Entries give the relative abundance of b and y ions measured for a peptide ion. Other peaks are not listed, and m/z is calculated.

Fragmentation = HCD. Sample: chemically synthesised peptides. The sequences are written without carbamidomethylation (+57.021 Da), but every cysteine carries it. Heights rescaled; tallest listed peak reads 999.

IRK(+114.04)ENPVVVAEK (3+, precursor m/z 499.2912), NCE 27
147.113 [80] y(1),
273.168 [10] y(5)^2+,
276.155 [50] y(2),
321.190 [40] b(4)^2+,
347.193 [150] y(3),
371.229 [519] y(7)^2+,
378.212 [180] b(5)^2+,
426.738 [240] b(6)^2+,
428.250 [30] y(8)^2+,
446.261 [230] y(4),
476.272 [200] b(7)^2+,
525.806 [50] b(8)^2+,
545.329 [999] y(5),
613.841 [20] y(10)^2+,
641.373 [110] b(4),
644.398 [140] y(6),
691.891 [50] y(11)^2+,
741.451 [360] y(7),
755.416 [430] b(5),
855.493 [40] y(8),
951.537 [20] b(7)

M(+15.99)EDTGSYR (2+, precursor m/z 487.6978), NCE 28
175.119 [330] y(1),
277.085 [300] b(2),
338.182 [100] y(2),
392.112 [160] b(3),
425.214 [160] y(3),
482.236 [509] y(4),
493.160 [40] b(4),
583.283 [460] y(5),
698.310 [999] y(6),
827.353 [260] y(7)

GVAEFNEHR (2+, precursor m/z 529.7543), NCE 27
157.097 [460] b(2),
175.119 [110] y(1),
228.134 [260] b(3),
312.178 [140] y(2),
351.670 [120] y(5)^2+,
357.177 [90] b(4),
416.191 [180] y(6)^2+,
441.220 [80] y(3),
442.698 [30] b(8)^2+,
451.709 [999] y(7)^2+,
501.244 [70] y(8)^2+,
504.245 [20] b(5),
555.263 [240] y(4),
702.332 [410] y(5),
831.374 [240] y(6),
884.390 [40] b(8),
902.411 [460] y(7)

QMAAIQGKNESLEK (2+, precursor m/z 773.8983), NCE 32
147.113 [354] y(1),
260.106 [548] b(2),
276.155 [370] y(2),
331.143 [644] b(3),
389.239 [129] y(3),
402.181 [516] b(4),
476.271 [290] y(4),
515.265 [145] b(5),
516.770 [64] y(9)^2+,
573.312 [177] y(10)^2+,
605.314 [113] y(5),
608.830 [145] y(11)^2+,
636.324 [32] b(12)^2+,
643.323 [48] b(6),
644.349 [290] y(12)^2+,
700.846 [48] b(13)^2+,
709.869 [129] y(13)^2+,
719.357 [322] y(6),
847.452 [145] y(7),
904.473 [999] y(8),
1032.532 [660] y(9),
1071.525 [48] b(10),
1145.616 [467] y(10),
1158.557 [16] b(11),
1216.653 [338] y(11),
1271.641 [48] b(12),
1287.690 [451] y(12),
1400.684 [32] b(13)

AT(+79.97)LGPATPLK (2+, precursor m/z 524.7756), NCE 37
147.113 [270] y(1),
253.058 [40] b(2),
260.197 [80] y(2),
313.697 [240] y(6)^2+,
342.208 [50] y(7)^2+,
357.250 [809] y(3),
458.297 [160] y(4),
529.334 [90] y(5),
626.387 [410] y(6),
683.409 [999] y(7),
796.493 [130] y(8)

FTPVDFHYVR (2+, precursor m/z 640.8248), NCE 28
175.119 [20] y(1),
249.123 [80] b(2),
418.706 [20] y(6)^2+,
437.251 [30] y(3),
468.240 [30] y(7)^2+,
516.767 [999] y(8)^2+,
567.291 [70] y(9)^2+,
574.310 [40] y(4),
721.378 [60] y(5),
836.405 [140] y(6),
935.473 [40] y(7),
1032.526 [240] y(8)

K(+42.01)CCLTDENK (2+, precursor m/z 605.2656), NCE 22
147.113 [250] y(1),
261.156 [290] y(2),
331.143 [709] b(2),
390.198 [80] y(3),
491.174 [100] b(3),
505.225 [280] y(4),
604.258 [190] b(4),
606.273 [400] y(5),
719.357 [200] y(6),
879.388 [999] y(7),
949.375 [100] b(7),
1063.418 [90] b(8)

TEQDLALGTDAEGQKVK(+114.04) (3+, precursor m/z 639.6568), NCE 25
231.098 [999] b(2),
261.156 [450] y(1),
359.156 [230] b(3),
360.224 [110] y(2),
474.183 [140] b(4),
488.319 [200] y(3),
494.757 [150] y(8)^2+,
545.280 [110] y(9)^2+,
573.791 [250] y(10)^2+,
587.267 [250] b(5),
616.378 [100] y(4),
630.333 [430] y(11)^2+,
658.304 [370] b(6),
665.852 [200] y(12)^2+,
673.399 [829] y(5),
722.394 [200] y(13)^2+,
771.388 [330] b(7),
779.907 [460] y(14)^2+,
802.442 [539] y(6),
828.410 [100] b(8),
843.936 [949] y(15)^2+,
908.458 [80] y(16)^2+,
988.506 [260] y(8),
1044.484 [170] b(10),
1146.575 [180] y(10)

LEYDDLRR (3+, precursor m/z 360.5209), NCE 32
166.114 [10] y(2)^2+,
175.119 [360] y(1),
222.656 [999] y(3)^2+,
243.134 [70] b(2),
280.169 [490] y(4)^2+,
331.220 [20] y(2),
337.683 [110] y(5)^2+,
419.214 [649] y(6)^2+,
444.304 [50] y(3),
483.736 [410] y(7)^2+,
559.331 [30] y(4),
674.358 [30] y(5)

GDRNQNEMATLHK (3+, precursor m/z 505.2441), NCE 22
350.694 [166] y(6)^2+,
407.676 [500] b(7)^2+,
498.303 [333] y(4),
569.341 [999] y(5),
700.381 [833] y(6),
814.344 [333] b(7)

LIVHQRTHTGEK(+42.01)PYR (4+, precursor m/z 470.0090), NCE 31
175.119 [150] y(1),
218.121 [140] y(3)^2+,
227.175 [180] b(2),
303.174 [30] y(4)^2+,
338.182 [130] y(2),
396.206 [10] y(6)^2+,
435.235 [999] y(3),
446.730 [50] y(7)^2+,
463.303 [10] b(4),
481.600 [20] b(12)^3+,
493.288 [50] b(8)^2+,
515.259 [20] y(8)^2+,
517.931 [889] y(12)^3+,
543.812 [30] b(9)^2+,
550.953 [939] y(13)^3+,
572.323 [40] b(10)^2+,
588.648 [390] y(14)^3+,
605.341 [160] y(4),
636.844 [240] b(11)^2+,
643.834 [90] y(10)^2+,
707.863 [549] y(11)^2+,
721.897 [30] b(12)^2+,
734.383 [60] y(5),
776.392 [340] y(12)^2+,
791.405 [170] y(6),
825.927 [30] y(13)^2+,
848.510 [20] b(7),
892.452 [100] y(7),
985.569 [10] b(8)

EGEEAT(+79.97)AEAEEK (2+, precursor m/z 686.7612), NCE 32
147.113 [260] y(1),
187.071 [390] b(2),
276.155 [629] y(2),
316.114 [350] b(3),
405.198 [290] y(3),
445.157 [90] b(4),
476.235 [999] y(4),
605.278 [909] y(5),
676.315 [899] y(6),
857.329 [220] y(7),
928.366 [340] y(8),
1057.409 [120] y(9)

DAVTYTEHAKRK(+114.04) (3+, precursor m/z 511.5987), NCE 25
187.071 [150] b(2),
286.140 [60] b(3),
387.187 [20] b(4),
441.749 [10] y(6)^2+,
492.273 [60] y(7)^2+,
573.804 [220] y(8)^2+,
624.328 [999] y(9)^2+,
673.862 [480] y(10)^2+,
753.448 [10] y(5)

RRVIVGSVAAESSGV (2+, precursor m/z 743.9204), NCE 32
118.086 [70] y(1),
175.108 [160] y(2),
262.140 [130] y(3),
349.172 [150] y(4),
434.280 [120] b(8)^2+,
469.798 [300] b(9)^2+,
478.214 [70] y(5),
505.317 [240] b(10)^2+,
569.838 [999] b(11)^2+,
613.354 [230] b(12)^2+,
656.870 [220] b(13)^2+,
685.381 [300] b(14)^2+,
1009.627 [70] b(10)